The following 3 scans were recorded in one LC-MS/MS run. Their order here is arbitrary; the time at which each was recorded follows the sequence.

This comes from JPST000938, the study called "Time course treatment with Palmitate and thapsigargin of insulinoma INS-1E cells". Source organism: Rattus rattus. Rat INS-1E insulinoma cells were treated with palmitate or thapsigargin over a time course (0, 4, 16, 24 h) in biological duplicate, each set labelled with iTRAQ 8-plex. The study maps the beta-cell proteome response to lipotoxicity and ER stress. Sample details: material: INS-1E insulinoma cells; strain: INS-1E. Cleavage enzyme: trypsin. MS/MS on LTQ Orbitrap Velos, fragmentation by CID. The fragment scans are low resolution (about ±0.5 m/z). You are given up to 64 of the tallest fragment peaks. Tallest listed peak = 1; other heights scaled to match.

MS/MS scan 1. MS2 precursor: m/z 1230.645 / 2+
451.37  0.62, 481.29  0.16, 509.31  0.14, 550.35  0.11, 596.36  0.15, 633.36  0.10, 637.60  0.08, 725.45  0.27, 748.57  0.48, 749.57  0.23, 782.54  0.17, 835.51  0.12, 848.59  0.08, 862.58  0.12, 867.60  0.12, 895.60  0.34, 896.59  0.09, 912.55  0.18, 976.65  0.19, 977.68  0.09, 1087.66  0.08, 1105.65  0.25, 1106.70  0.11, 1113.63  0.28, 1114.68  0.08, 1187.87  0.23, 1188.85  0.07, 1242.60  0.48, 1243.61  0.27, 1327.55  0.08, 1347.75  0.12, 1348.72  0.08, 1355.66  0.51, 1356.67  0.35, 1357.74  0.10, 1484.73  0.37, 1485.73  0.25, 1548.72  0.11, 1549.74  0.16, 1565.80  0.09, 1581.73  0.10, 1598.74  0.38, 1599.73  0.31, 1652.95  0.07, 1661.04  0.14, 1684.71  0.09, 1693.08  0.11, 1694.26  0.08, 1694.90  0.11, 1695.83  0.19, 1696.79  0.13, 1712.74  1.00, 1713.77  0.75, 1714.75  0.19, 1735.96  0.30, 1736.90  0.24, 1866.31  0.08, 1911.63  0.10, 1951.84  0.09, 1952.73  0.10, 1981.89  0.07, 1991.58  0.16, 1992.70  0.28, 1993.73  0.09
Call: [iTRAQ8plex]-GFSEGLW[Dioxidation]EIENNPTVK[iTRAQ8plex]
How sure: 90%
Alternative assignments: none in contention
Assigned peaks: y1 = 451.37, a2 = 481.29, b2 = 509.31, y2 = 550.35, b3 = 596.36, y3-H2O = 633.36, b4 = 725.45, y4 = 748.57, y4 iso1 = 749.57, b5 = 782.54, y5 = 862.58, a6 = 867.60, b6 = 895.60, b6 iso1 = 896.59, y6 = 976.65, y6 iso1 = 977.68, y7-H2O = 1087.66, y7 = 1105.65, y7 iso1 = 1106.70, b7 = 1113.63, b7 iso1 = 1114.68, b8 = 1242.60, b8 iso1 = 1243.61, y9 = 1347.75, y9 iso1 = 1348.72, b9 = 1355.66, b9 iso1 = 1356.67, b10 = 1484.73, b10 iso1 = 1485.73, y10 = 1565.80, b11-NH3 = 1581.73, b11 = 1598.74, b11 iso1 = 1599.73, b12-H2O = 1694.90, b12-NH3 = 1695.83, b12-NH3 iso1 = 1696.79, b12 = 1712.74, b12 iso1 = 1713.77, y12 = 1735.96, y12 iso1 = 1736.90, a15 = 1981.89
tR = 70.6 min

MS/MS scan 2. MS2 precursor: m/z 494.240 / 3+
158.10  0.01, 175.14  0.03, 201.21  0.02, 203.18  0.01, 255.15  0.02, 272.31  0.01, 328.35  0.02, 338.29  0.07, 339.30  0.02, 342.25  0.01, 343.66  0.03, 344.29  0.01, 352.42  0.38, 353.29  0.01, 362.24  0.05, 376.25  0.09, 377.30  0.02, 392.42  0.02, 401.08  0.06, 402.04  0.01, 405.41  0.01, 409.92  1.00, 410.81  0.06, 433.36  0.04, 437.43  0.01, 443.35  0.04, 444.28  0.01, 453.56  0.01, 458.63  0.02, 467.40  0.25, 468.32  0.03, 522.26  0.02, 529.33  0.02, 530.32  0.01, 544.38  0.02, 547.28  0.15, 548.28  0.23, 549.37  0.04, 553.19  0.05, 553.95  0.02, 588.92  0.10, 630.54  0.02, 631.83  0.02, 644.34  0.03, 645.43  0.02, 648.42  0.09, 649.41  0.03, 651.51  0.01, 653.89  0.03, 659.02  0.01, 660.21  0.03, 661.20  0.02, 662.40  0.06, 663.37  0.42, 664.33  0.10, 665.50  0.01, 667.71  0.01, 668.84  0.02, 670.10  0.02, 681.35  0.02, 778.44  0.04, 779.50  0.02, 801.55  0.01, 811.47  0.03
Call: [iTRAQ8plex]-GADDDRGPW[Dioxidation]R
How sure: 90%
Alternative assignments: none in contention
Assigned peaks: y1 = 175.14, y5++ = 352.42, b1 = 362.24, y2-NH3 = 376.25, y2-NH3 iso1 = 377.30, y6++ = 409.92, b2 = 433.36, y7++ = 467.40, y4 = 547.28, b3 = 548.28, b3 iso1 = 549.37, b9++ = 653.89, b4 = 663.37, b4 iso1 = 664.33, b5 = 778.44, b5 iso1 = 779.50
tR = 13.0 min

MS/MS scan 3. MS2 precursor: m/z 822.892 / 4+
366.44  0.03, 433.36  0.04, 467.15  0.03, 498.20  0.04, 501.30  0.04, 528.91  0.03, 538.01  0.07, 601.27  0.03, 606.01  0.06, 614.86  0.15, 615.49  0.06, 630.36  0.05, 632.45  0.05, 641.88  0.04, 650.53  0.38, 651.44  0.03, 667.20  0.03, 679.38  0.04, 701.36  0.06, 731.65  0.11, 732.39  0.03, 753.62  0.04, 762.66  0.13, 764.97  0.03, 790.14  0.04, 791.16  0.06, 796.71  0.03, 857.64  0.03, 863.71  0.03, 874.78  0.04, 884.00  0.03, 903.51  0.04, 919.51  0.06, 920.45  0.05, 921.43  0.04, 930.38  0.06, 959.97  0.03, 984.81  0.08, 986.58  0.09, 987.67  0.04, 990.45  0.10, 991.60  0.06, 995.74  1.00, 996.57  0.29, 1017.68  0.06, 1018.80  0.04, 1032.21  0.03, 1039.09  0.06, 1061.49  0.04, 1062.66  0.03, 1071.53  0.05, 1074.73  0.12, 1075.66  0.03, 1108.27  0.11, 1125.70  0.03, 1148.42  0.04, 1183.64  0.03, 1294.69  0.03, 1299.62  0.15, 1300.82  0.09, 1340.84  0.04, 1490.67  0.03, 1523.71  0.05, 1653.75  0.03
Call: [iTRAQ8plex]-QAQVATGGGPGAPPGSQPDYSAAW[Dioxidation]AEYYR
How sure: 90%
Alternative assignments: none in contention
Assigned peaks: b1 = 433.36, y3 = 501.30, b11++ = 614.86, y4 = 630.36, b3 = 632.45, b12++ = 650.53, y5 = 701.36, b4 = 731.65, y12++ = 762.66, b6 = 903.51, y6 = 919.51, y17-H2O++ = 986.58, y7 = 990.45, y7 iso1 = 991.60, y17++ = 995.74, b8 = 1017.68, b8 iso1 = 1018.80, y8 = 1061.49, y8 iso1 = 1062.66, b9 = 1074.73, b9 iso1 = 1075.66, y20++ = 1108.27, b12 = 1299.62, b12 iso1 = 1300.82, y12 = 1523.71
tR = 62.3 min